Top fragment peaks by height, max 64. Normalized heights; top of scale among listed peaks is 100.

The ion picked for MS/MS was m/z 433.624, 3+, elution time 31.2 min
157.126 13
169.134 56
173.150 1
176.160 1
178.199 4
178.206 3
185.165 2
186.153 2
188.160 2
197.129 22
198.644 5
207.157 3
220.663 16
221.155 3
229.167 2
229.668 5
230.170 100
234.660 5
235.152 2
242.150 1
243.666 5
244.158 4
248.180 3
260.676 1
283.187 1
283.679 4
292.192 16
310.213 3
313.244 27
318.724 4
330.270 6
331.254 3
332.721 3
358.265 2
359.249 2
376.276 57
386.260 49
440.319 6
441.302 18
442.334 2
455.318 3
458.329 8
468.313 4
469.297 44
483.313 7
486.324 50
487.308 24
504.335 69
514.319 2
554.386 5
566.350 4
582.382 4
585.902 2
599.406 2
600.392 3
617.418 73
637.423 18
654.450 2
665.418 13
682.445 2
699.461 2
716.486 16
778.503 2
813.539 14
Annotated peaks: whole tag 230.170, y3 617.418, y2 504.335, y1 376.276, internal PV-CO 169.134, b2 486.324, b2-NH3 469.297, y2-NH3 487.308, internal PV 197.129, y4 716.486, b3++ 292.192, y5 813.539, b4-NH3 665.418, a2 458.329, b2-H2O++ 234.660, b2++ 243.666, internal K[TMT6plex]PV 554.386, b2-H2O 468.313, b3-NH3 566.350, y2-NH3++ 244.158, b3-NH3++ 283.679, b4-H2O++ 332.721, internal K[TMT6plex]P 455.318, internal PVL 310.213, y3-NH3 600.392, b2-NH3++ 235.152, y1-NH3 359.249, b4 682.445, y6++ 585.902, a4 654.450, b5-NH3 778.503, y1-H2O 358.265, y4-NH3 699.461, y3-H2O 599.406, b3-H2O++ 283.187, internal LQ 242.150
Peptide call: QK[TMT6plex]PVLQK[TMT6plex] 0.99
Modified residues: a TMT 6/10/11-plex tag on K2 and a TMT 6/10/11-plex tag on K7
Share of listed intensity explained: 74%
Bonds covered: 6 of 6
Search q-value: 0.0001
Taxon: Mus musculus
Measured neutral mass: 1297.850 Da
Order not fixed by the main ion series: none

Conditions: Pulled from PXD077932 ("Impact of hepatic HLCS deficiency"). Derived from Mus musculus. The sample: run type: fraction series; material: liver; genotype: Hlcs floxed; time: 24 h fasted; tmt mix: eGFP-injected control and iCre-injected Hlcs liver knockout; fraction: 6. Proteins were proteolysed with trypsin. Acquisition: HCD on Orbitrap Fusion Lumos.